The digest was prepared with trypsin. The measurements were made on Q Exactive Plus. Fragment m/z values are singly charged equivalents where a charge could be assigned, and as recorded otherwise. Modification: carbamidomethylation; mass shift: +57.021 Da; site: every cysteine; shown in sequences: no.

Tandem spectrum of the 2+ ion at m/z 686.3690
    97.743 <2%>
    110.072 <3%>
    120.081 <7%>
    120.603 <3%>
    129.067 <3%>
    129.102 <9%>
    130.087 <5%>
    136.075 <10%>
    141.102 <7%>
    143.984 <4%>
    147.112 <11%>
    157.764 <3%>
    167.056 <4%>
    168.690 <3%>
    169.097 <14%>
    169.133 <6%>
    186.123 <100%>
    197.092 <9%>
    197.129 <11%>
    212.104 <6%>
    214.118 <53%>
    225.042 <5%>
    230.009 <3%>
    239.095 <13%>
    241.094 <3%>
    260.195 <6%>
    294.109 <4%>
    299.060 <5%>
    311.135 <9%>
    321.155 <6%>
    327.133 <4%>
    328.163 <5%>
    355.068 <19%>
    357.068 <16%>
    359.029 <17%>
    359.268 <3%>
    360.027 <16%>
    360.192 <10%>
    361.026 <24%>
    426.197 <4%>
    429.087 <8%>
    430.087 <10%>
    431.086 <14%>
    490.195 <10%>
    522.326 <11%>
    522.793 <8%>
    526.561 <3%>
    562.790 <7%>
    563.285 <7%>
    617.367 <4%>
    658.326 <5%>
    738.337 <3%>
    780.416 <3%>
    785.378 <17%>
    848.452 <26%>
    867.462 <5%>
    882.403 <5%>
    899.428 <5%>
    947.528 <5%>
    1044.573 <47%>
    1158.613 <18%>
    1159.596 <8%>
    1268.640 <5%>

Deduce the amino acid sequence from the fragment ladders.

A neutral mass of 1370.723 Da follows from the precursor at m/z 686.3690 with charge 2+.

y-ion ladder, read starting at the C-terminus, from H2O plus a proton (19.018):
y1 147.112: +128.094 = K
y2 260.195: +113.083 = L/I
y3 359.268: +99.073 = V
y4 522.326: +163.058 = Y
y6 848.452: +326.126 = a mass that would fit Y + Y
y7 947.528: +99.076 = V
y8 1044.573: +97.045 = P
y9 1158.613: +114.040 = N
The whole peptide (MH+) lies 213.12 above the last y ion, matching perhaps G + R, or N + V (order unknown)

Take a proton (1.007) as the start and read the b series from the N-terminus:
b2 214.118: +213.111 = perhaps G + R, or N + V (order unknown)
b3 328.163: +114.045 = N

These singly charged ions give only part of the sequence: <gap 213.111>NPV<gap 326.126>YVLK. L = Leu or Ile.

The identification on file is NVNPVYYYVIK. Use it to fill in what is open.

NV accounts for the 213.111 gap (calc. 213.111).
YY accounts for the 326.126 gap (calc. 326.127).
Total: 1370.723 Da calculated, 1370.723 Da from the precursor.

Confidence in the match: very high, 99%
Peak labels: a(2) (186.123); b(2) (214.118); y(8) (1044.573); y(6) (848.452); y(9) (1158.613); y(4) (522.326); int PV (197.129); y(1) (147.112); immonium Y (136.075); int PVY (360.192); int YYY (490.195); b(2)-NH3 (197.092); b(3)-NH3 (311.135); y(1)-H2O (129.102); y(8)²⁺ (522.793); y(2) (260.195); int PV-CO (169.133); int NP (212.104); b(3) (328.163); y(7) (947.528); y(1)-NH3 (130.087); int YY (327.133); y(3) (359.268)